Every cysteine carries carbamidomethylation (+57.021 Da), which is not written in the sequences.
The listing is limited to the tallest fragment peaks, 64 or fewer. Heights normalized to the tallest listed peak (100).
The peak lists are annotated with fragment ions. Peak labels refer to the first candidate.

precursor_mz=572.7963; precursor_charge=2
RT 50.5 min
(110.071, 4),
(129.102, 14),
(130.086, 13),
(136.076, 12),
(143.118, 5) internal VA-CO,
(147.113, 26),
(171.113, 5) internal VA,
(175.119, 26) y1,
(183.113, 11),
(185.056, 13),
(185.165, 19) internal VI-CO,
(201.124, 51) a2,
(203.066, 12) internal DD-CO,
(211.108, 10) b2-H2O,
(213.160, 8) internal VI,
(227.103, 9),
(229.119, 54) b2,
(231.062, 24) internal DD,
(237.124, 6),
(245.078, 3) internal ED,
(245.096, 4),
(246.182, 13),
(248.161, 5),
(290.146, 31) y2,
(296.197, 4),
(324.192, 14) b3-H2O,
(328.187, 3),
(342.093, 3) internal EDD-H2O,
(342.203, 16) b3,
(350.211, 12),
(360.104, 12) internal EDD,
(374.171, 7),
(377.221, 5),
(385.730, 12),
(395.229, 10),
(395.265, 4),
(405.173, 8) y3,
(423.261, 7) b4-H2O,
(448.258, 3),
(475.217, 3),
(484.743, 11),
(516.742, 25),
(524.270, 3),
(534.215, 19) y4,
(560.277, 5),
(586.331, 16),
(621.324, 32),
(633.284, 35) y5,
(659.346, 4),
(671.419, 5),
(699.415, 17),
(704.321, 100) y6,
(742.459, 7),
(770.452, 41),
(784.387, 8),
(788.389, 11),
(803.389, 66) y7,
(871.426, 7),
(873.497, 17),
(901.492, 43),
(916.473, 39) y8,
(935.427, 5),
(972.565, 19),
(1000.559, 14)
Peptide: EVIVAVEDDR 99%
PTMs: none | Precursor error: +0.8 ppm | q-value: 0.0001 | Neutral mass: 1143.578 Da | Stretches of unproven order: E1-V2
Probably mixed in: IPM[Oxidation]EVNVGDR, 2+, precursor 573.28. Ions: y5 560.28, y6 659.35, y7 788.39, y8 935.43

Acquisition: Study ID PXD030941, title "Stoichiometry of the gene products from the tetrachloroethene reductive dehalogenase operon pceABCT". Taxon: Dehalobacter restrictus. Protein cleavage by trypsin. Fragmentation: HCD; instrument: Orbitrap Exploris 480.